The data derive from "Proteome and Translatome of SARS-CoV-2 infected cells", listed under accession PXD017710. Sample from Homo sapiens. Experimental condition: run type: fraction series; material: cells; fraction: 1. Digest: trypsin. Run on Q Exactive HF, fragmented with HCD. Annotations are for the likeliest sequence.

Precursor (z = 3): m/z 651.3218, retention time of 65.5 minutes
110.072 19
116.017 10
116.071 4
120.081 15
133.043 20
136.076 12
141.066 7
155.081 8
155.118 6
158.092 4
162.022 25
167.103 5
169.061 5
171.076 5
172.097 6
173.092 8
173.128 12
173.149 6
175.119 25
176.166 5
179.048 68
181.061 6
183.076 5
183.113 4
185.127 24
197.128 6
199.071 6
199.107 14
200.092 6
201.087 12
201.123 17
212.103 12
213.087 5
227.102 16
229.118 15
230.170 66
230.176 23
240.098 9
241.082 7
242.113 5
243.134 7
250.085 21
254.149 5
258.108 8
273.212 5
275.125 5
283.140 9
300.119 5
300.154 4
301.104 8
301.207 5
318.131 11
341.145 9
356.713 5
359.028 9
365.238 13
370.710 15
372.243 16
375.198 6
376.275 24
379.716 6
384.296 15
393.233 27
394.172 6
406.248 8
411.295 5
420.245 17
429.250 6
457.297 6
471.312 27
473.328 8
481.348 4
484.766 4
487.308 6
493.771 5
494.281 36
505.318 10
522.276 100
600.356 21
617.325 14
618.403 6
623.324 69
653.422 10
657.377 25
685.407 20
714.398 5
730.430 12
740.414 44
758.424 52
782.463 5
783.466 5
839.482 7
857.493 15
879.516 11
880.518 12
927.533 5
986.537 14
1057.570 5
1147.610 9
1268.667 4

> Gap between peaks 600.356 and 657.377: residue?
Difference 57.021, in line with glycine (G) (residue mass 57.021).

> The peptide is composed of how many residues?
Residues: 18.

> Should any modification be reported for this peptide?
Yes; a TMT 6/10/11-plex tag on the N-terminus and carbamidomethylation on C18.

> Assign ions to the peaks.
y1 +C[Carbamidomethyl] = 179.048 | y2 +A = 250.085 | b1 +[TMT6plex]-A = 301.207 | b2 +A = 372.243 | b3 +V = 471.312 | b4 +E = 600.356 | b5 +G = 657.377 | b6 +T = 758.424 | b7 +V = 857.493 | b8 +E = 986.537 | b9 +A = 1057.570 | b6-H2O = 740.414 | b7-H2O = 839.482 | b12-H2O = 1268.667 | a1 = 273.212 | a6 = 730.430 | int(EAG-H2O) = 240.098 | int(EAG) = 258.108 | int(EST-H2O) = 300.119 | int(AVE) = 300.154 | int(EST) = 318.131 | immonium C(cam) = 133.043 | whole tag = 230.170

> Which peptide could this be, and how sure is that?
[TMT6plex]-AAVEGTVEAGATVESTAC[Carbamidomethyl] (confident)

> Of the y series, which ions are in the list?
y1 and y2.

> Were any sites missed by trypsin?
Missed cleavages: none.

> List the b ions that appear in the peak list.
b1, b2, b3, b4, b5, b6, b7, b8 and b9.

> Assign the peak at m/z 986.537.
Peak m/z 986.537 -> b8: the first 8 residues (AAVEGTVE), charge 1+.